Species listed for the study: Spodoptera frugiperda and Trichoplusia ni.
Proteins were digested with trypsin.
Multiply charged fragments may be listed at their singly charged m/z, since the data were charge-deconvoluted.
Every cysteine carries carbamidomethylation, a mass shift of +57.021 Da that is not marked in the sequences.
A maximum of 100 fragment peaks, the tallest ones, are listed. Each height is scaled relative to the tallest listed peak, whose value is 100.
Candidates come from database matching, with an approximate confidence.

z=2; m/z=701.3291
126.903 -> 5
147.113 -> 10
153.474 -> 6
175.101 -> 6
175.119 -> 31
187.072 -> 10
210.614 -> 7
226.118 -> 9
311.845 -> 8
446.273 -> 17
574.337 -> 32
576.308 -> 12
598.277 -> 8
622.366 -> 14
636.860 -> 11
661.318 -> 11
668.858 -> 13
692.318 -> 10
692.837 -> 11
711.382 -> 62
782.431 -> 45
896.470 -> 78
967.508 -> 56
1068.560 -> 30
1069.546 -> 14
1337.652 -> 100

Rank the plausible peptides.
GEM(+15.99)TANAHQSALR
Conf.: confident

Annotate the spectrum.
175.119  y(1)
446.273  y(4)
574.337  y(5)
782.431  y(7)
896.470  y(8)
967.508  y(9)
1068.560  y(10)
187.072  b(2)

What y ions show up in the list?
y1, y4, y5, y7, y8, y9 and y10.

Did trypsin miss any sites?
None present.

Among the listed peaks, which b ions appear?
b2.